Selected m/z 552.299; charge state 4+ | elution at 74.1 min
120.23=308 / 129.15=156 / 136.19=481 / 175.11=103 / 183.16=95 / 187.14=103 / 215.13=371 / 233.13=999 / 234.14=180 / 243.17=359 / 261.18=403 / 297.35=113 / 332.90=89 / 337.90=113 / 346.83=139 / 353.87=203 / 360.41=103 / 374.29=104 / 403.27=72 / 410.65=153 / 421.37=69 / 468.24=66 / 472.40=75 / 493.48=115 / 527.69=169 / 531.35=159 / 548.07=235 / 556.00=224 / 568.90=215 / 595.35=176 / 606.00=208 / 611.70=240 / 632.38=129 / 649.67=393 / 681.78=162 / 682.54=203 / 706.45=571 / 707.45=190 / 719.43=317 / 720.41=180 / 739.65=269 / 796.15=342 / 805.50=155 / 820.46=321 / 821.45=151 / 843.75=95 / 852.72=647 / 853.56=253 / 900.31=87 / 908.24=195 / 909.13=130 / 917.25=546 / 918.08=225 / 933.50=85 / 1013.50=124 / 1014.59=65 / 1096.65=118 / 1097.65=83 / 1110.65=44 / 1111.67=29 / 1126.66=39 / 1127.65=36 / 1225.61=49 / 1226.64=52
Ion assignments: Imm-F 120.23, y1-H2O 129.15, Imm-Y 136.19, a2 233.13, b2-H2O 243.17, b2 261.18, y6^2 or y9-H2O^3 360.41, b3 374.29, y7^2 410.65, y12^3 493.48, y4 531.35, precursor-H2O^4 548.07, b9^2 556.00, y14^3 568.90, y5 632.38, y16^3 649.67, y11^2 681.78, y6 719.43, y6 iso1 720.41, y12^2 739.65, y13^2 796.15, y7 820.46, y7 iso1 821.45, y14^2 852.72, y15^2 917.25, y8 933.50, y9 1096.65, y9 iso1 1097.65, b9 1110.65, b9 iso1 1111.67, y10 1225.61
Best candidate: LFLELLDHEYLTSTVREK (almost certain, 99%)
Modifications: none
Formula: C101H160N24O31
Calculated monoisotopic mass: 2205.1681 Da
Explained intensity: 61%
Backbone bonds with an ion: 13 of 17
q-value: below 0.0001
Protein match: Actin filament-associated protein 1 (Afap1, Q80YS6)
Location: 10-27
Taxon: Mus musculus
Precursor neutral mass: 2205.167 Da
Residues the ladder does not order: L1-F2, V15-K18

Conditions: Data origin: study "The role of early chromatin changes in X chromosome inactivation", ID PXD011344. Organism(s): Mus musculus. Experimental condition: strain: TX1072 female embryonic stem cell line or derived clone; material: embryonic stem cell nuclear extract; extract: anti-FLAG immunoprecipitation, on-bead digest. The sample was digested using trypsin. Fragment spectra were generated by HCD and measured on Orbitrap Fusion. Fragments were measured at unit resolution, so match them within 0.5 m/z.